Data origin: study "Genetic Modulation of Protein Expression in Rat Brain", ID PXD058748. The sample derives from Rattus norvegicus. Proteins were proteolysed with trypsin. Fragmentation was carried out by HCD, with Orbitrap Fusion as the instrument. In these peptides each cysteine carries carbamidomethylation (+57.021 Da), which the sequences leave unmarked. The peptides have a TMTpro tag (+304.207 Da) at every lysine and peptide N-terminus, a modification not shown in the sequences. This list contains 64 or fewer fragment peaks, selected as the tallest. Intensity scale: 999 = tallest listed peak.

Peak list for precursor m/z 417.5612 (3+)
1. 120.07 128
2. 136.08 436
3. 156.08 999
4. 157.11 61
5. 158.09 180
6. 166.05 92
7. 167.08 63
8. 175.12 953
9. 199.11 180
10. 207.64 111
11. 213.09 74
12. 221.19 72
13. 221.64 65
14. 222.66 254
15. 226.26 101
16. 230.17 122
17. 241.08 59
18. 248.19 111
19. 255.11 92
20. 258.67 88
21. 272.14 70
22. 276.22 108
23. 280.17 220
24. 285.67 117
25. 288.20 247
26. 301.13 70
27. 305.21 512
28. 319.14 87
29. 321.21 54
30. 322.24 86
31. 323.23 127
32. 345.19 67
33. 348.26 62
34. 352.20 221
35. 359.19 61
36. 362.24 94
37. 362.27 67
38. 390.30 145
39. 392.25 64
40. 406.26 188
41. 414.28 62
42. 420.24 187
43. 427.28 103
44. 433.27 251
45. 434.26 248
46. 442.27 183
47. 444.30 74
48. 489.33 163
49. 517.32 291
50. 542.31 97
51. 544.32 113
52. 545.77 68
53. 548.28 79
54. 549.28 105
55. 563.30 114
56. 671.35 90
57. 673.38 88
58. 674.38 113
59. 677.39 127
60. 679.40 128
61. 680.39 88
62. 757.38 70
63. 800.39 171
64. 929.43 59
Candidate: EEEDRLR, 99%
Elemental formula: C45[13C]7H88N14[15N]2O19; Precursor error: +2.4 ppm; Cleavages seen: 6 of 6; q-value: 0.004; Precursor neutral mass: 1249.662 Da; Order not fixed by the main ion series: none
What each peak is:
| m/z | ion |
|---|---|
| 175.12 | y_1 |
| 305.21 | cleaved tag |
| 222.66 | y_3(2+) |
| 434.26 | b_1 |
| 288.20 | y_2 |
| 280.17 | y_4(2+) |
| 406.26 | a_1 |
| 158.09 | y_1-NH3 |
| 800.39 | y_6-NH3 |
| 563.30 | b_2 |
| 427.28 | y_3-NH3 |
| 542.31 | y_4-NH3 |
| 671.35 | y_5-NH3 |
| 444.30 | y_3 |
| 157.11 | y_1-H2O |